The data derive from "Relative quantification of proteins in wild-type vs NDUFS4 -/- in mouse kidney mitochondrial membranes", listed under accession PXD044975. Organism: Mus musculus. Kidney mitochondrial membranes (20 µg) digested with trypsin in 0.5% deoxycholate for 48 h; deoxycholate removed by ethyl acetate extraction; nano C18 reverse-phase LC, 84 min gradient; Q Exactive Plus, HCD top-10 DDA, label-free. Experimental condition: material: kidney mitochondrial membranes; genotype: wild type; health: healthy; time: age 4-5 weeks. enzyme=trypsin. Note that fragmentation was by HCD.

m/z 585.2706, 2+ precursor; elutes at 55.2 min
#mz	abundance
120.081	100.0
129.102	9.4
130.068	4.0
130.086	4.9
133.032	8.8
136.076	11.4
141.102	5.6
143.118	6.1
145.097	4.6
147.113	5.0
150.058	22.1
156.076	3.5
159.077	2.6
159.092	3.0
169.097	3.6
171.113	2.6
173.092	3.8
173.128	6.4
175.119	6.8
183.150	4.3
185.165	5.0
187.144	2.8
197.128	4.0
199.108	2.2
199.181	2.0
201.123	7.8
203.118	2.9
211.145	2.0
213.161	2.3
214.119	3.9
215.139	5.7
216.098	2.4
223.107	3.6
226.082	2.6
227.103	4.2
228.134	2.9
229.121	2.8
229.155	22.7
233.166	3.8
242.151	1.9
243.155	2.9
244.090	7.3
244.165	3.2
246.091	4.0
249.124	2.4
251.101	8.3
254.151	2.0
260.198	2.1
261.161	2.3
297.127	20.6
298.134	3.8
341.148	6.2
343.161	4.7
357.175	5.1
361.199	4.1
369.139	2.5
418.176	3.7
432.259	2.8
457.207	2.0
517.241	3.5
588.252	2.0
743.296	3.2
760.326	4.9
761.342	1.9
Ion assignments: y1 at 150.058, y2 at 297.127, b2 at 173.092, b4 at 418.176, b5 at 517.241, b7 at 760.326, b7-NH3 at 743.296, a2 at 145.097, NV internal at 214.119, IF-CO internal at 233.166, MN internal at 246.091, IF internal at 261.161, VNE internal at 343.161, NEI internal at 357.175, NVNE internal at 457.207, F immonium at 120.081
Suggested sequence: TAMNVNEIFM
Confidence: secure